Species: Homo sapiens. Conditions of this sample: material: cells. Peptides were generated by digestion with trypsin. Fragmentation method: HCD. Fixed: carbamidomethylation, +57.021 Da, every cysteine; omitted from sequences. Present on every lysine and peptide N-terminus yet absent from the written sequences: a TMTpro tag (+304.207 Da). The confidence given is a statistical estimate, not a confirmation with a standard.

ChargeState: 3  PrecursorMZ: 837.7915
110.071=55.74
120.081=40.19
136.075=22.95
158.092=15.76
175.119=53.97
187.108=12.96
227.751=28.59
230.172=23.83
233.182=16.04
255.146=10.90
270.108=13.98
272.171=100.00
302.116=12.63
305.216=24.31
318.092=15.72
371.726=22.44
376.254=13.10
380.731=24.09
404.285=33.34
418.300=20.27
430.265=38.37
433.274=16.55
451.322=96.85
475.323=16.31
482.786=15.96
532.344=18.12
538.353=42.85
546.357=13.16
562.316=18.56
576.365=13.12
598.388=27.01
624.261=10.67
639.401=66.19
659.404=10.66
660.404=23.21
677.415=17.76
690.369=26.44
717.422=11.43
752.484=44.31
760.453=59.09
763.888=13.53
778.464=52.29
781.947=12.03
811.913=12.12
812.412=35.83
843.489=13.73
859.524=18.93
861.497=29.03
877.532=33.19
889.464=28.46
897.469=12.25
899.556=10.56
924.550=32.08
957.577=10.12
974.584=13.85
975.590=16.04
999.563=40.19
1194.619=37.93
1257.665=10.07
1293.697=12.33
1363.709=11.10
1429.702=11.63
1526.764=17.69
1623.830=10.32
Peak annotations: 451.322 y1 +K | 538.353 y2 +S | 639.401 y3 +T | 752.484 y4 +I | 899.556 y5 +F | 404.285 b1 +V | 475.323 b2 +A | 576.365 b3 +T | 677.415 b4 +T | 778.464 b5 +T | 877.532 b6 +V | 1194.619 b9 +SDD | 1293.697 b10 +V | 659.404 b4-H2O | 760.453 b5-H2O | 859.524 b6-H2O | 318.092 internal-SDD | 120.081 imm. F | 305.216 tag ion
ID: VATTTVSDDVSMTFITSK, 99%
PTMs: only the fixed ones
Formula: C97[13C]14H185N21[15N]4O37S
Calculated mass: 2510.3435 Da
Mass error: +3.6 ppm
Intensity explained: 39%
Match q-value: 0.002
From protein: Eukaryotic translation initiation factor 3 subunit G (EIF3G, O75821)
Observed mass: 2510.353 Da